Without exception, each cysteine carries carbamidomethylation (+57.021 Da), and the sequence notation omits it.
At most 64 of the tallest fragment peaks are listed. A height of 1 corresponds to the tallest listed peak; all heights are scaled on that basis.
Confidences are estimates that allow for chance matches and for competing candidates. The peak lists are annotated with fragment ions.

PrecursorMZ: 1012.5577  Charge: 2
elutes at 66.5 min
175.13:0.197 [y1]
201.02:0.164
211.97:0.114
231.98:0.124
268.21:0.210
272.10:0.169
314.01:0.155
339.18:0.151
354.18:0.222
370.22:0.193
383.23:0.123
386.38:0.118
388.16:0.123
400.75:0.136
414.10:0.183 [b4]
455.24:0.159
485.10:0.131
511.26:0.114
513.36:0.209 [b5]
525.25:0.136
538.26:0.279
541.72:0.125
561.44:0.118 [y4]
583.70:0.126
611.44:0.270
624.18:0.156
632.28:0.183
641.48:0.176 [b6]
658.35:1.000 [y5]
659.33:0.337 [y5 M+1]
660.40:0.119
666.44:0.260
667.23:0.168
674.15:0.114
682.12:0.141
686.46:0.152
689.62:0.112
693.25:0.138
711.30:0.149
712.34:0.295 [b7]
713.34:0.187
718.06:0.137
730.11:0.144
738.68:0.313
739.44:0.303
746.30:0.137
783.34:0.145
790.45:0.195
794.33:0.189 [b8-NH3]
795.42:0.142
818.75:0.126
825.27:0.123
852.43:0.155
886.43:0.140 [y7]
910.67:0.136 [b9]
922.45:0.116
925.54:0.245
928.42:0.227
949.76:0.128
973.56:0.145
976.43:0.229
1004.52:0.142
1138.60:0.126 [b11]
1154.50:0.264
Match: KGEVVQAVVLDIDPEKER, very strong
Molecular formula: C88H150N24O30 | Precursor mass error: +2.9 ppm | Explained intensity: 26% | Cleavages seen: 9 of 17 | Protein match: 30S ribosomal protein S1 (rpsA, A0A147J5T8) | Residues: 418-435 | Residues whose order the peaks leave open: K1-V4, L10-D11, I12-D13, E15-E17

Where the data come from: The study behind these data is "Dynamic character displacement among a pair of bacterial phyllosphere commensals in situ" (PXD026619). Species listed for the study: Rhizobium sp. Leaf68 and Sphingomonas sp. Leaf257. Enzyme used for proteolysis: trypsin. Mass spectrometer Orbitrap Fusion, fragmentation HCD. Expect fragment mass errors of up to 0.5 m/z.